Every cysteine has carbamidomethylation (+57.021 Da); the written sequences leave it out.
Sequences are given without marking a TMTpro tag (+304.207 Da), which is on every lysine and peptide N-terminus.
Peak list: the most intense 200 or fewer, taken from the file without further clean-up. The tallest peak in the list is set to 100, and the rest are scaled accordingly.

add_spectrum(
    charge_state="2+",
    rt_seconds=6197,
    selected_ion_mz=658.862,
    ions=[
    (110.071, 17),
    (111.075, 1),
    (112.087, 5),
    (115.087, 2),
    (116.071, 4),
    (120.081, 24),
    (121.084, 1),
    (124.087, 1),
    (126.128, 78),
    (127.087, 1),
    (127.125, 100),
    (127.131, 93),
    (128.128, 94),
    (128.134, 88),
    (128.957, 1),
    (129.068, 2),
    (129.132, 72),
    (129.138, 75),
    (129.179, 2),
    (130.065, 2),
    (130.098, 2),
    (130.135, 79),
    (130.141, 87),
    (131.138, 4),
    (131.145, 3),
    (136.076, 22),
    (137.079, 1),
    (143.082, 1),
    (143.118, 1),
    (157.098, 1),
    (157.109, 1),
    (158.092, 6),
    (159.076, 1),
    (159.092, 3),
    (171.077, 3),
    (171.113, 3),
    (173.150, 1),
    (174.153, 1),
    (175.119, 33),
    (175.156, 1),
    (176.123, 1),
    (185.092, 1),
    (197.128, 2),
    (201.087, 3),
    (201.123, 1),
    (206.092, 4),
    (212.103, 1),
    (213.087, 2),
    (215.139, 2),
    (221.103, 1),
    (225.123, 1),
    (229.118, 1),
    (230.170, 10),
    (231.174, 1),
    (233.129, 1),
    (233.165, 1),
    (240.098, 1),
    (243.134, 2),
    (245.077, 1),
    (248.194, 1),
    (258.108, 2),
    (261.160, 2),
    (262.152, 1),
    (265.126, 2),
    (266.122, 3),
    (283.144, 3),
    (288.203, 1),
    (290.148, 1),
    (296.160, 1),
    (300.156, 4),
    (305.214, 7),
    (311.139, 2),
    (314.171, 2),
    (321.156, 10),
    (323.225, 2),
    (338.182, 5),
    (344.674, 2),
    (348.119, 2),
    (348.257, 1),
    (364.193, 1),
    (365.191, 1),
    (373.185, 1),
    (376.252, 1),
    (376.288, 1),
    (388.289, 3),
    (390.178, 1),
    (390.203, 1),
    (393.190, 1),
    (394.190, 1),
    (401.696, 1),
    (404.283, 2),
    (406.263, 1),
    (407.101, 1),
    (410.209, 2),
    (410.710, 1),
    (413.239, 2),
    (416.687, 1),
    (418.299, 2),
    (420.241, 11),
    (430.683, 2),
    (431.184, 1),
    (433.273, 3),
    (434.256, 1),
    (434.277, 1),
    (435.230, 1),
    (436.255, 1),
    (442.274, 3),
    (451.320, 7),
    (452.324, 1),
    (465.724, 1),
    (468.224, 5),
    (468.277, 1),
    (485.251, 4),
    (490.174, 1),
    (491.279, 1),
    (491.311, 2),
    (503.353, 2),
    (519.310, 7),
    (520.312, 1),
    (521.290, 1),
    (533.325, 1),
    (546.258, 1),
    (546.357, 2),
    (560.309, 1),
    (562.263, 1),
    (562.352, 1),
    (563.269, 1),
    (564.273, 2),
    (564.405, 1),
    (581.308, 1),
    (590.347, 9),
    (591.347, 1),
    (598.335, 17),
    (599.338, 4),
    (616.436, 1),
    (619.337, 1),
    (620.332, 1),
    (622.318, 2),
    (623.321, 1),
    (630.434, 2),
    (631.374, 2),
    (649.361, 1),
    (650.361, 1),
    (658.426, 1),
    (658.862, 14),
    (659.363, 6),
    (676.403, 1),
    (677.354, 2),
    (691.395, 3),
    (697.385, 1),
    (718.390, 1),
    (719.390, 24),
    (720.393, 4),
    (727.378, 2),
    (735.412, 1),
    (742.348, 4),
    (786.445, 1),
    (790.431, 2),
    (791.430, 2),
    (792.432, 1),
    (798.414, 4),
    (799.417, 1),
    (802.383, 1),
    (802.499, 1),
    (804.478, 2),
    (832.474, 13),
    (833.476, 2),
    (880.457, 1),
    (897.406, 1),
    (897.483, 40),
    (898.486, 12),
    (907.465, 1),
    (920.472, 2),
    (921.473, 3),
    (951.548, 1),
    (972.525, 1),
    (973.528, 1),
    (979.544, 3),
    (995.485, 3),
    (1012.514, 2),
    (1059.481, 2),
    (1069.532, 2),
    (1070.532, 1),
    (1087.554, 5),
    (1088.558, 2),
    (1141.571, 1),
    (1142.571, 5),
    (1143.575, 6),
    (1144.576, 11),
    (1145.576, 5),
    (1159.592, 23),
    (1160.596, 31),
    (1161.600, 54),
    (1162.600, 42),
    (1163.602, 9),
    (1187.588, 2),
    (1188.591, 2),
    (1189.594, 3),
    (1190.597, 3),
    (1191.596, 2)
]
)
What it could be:
- DVAELFYR (99%)
Modified residues: only the fixed ones | Formula: C55[13C]7H94N12[15N]2O17 | Calculated monoisotopic mass: 1315.7097 Da | Intensity explained: 73% | Bond coverage: 7 of 7 | Protein: AP-4 complex subunit mu-1 (AP4M1, O00189) | Position in protein: 28-35 | Organism: Homo sapiens | Neutral mass: 1315.709 Da
Fragment annotation:
112.087,imm R-NH3
120.081,imm F
121.084,imm F M+1
126.128,tag reporter
127.125,tag reporter
127.131,tag reporter
128.128,tag reporter
128.134,tag reporter
129.132,tag reporter
129.138,tag reporter
130.135,tag reporter
130.141,tag reporter
131.138,tag reporter
131.145,tag reporter
136.076,imm Y
137.079,imm Y M+1
143.118,int. VA-CO
157.109,y1-H2O
158.092,y1-NH3
171.113,int. VA
175.119,y1
176.123,y1 M+1
201.087,int. AE
215.139,int. EL-CO
225.123,int. EL-H2O
233.165,int. LF-CO
243.134,int. EL
261.160,int. LF
283.144,int. FY-CO
296.160,int. AEL-H2O
300.156,int. VAE
305.214,cleaved tag
311.139,int. FY
314.171,int. AEL
321.156,y2-NH3
338.182,y2
364.193,y5 2+
390.203,int. ELF
413.239,int. VAEL
420.241,b1
468.224,y3-NH3
485.251,y3
491.311,a2
519.310,b2
520.312,b2 M+1
562.352,a3
581.308,y4-NH3
590.347,b3
591.347,b3 M+1
598.335,y4
599.338,y4 M+1
658.862,precursor 2+
659.363,precursor 2+ M+1
691.395,a4
719.390,b4
720.393,b4 M+1
727.378,y5
798.414,y6
799.417,y6 M+1
804.478,a5
832.474,b5
833.476,b5 M+1
880.457,y7-NH3
897.483,y7
898.486,y7 M+1
951.548,a6
979.544,b6

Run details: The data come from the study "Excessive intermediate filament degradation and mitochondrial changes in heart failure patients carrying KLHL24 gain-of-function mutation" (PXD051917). Species of origin: Homo sapiens. The digestion used trypsin. Recorded with HCD fragmentation (instrument: Orbitrap Exploris 480).